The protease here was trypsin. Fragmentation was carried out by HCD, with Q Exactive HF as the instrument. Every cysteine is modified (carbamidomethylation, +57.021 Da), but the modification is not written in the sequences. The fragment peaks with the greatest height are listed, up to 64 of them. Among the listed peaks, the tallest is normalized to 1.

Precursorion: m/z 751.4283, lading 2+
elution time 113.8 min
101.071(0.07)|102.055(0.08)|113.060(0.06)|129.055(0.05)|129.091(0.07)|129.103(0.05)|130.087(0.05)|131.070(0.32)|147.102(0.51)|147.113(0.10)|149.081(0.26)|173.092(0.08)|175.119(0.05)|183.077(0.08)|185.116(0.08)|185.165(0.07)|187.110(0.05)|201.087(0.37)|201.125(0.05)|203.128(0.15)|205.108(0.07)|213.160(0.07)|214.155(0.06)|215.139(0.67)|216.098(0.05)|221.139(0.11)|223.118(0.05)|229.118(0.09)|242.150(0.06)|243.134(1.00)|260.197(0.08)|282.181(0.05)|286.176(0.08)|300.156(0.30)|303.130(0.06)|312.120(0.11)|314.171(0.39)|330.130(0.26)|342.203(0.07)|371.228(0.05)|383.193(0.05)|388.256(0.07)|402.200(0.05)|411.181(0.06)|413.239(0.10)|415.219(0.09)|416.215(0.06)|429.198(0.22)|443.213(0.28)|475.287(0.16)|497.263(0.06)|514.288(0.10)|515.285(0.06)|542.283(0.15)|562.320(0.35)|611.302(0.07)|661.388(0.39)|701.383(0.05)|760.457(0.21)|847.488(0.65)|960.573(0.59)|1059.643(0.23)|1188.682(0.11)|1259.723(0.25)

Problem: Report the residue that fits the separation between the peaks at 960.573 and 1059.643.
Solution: Taking the difference yields 99.070, in agreement with valine (V), residue mass 99.068.

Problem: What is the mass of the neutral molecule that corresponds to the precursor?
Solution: Neutral mass: 1500.842 Da; formula: (m/z − 1.00728) × 2.

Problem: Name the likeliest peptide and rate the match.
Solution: IEAEVLSVVSSQIK (confidence 0.99)

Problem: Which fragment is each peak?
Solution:
b2	243.134
a2	215.139
y8	847.488
y9	960.573
y6	661.388
b3	314.171
int(EA)	201.087
y5	562.320
int(AEV)	300.156
b4	443.213
int(EAE)	330.130
y12	1259.723
y10	1059.643
int(EAEV)	429.198
y7	760.457
y4	475.287
b5	542.283
y11	1188.682
int(EAE-H2O)	312.120
y1	147.113
int(AEVL)	413.239
a5	514.288
a4	415.219
int(EV)	229.118
y2	260.197
immonium E	102.055
int(EA-H2O)	183.077
a3	286.176
int(EA-CO)	173.092
int(VL)	213.160
int(EVL)	342.203
immonium Q	101.071
y3	388.256
int(VL-CO)	185.165
int(QI)	242.150
int(QI-CO)	214.155
int(SSQ)	303.130
int(SSQI)	416.215
y1-H2O	129.103
int(SQ)	216.098
int(VSSQ)	402.200
int(LS)	201.125
y1-NH3	130.087
y3-NH3	371.228

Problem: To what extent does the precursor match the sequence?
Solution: Calc. m/z 751.4272, error +1.4 ppm.

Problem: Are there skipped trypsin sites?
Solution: No site was missed.

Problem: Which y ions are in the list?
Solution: y1, y2, y3, y4, y5, y6, y7, y8, y9, y10, y11 and y12.